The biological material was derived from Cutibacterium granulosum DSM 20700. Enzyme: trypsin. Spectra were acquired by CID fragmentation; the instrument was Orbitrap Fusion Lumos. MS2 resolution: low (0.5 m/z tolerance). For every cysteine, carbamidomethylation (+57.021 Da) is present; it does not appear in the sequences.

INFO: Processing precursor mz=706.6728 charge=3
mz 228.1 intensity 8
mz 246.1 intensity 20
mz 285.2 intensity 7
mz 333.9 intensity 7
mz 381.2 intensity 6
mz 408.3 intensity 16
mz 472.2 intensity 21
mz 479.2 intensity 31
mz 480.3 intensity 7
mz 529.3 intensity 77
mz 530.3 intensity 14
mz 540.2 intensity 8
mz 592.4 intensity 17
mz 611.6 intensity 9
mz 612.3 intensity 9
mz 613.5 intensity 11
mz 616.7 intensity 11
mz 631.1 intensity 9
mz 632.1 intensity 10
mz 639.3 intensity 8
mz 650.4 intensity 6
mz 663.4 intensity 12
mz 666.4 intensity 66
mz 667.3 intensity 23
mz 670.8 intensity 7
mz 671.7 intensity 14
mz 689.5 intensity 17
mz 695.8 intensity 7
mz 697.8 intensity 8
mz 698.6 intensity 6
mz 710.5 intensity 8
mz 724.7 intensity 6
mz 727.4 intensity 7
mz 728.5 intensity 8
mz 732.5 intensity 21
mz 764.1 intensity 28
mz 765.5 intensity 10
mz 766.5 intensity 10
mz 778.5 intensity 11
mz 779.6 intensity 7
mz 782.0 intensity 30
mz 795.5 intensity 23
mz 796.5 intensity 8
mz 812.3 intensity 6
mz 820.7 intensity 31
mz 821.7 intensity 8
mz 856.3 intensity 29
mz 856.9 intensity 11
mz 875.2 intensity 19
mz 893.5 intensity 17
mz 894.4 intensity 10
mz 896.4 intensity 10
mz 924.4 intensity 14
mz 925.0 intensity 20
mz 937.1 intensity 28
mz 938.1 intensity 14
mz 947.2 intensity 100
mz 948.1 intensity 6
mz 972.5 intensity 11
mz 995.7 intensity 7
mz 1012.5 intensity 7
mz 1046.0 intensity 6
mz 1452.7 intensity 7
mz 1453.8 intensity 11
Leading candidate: AAQHALADDITDMVHGPEAR
Confidence: near certain, 99%
Could also be: none
Molecular formula: C88H140N28O31S
Calculated monoisotopic mass: 2116.9960 Da
Matched intensity: 57%
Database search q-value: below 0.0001
Protein match: Tyrosine--tRNA ligase (tyrS, U1F7P7)
Location: 291-310
Taxon: Cutibacterium granulosum
Stretches of unproven order: A1-Q3, I10-D12, P17-E18
Assigned peaks: 529.3 [y5], 666.4 [y6], 479.2 [b5], 820.7 [y15 2+], 856.3 [y16 2+], 937.1 [b18 2+], 764.1 [y14 2+], 667.3 [y6 isotope], 795.5 [b15 2+], 472.2 [y4], 246.1 [y2], 893.5 [b9], 592.4 [b6], 408.3 [b4], 530.3 [y5 isotope], 924.4 [y17 2+], 663.4 [b7], 616.7 [y17 3+], 972.5 [b19 2+], 778.5 [b8], 613.5 [y11 2+], 894.4 [b9 isotope], 765.5 [y7], 896.4 [y8], 728.5 [y13 2+], 333.9 [y6 2+], 480.3 [b5 isotope], 779.6 [b8 isotope], 670.8 [y12 2+], 1452.7 [b14]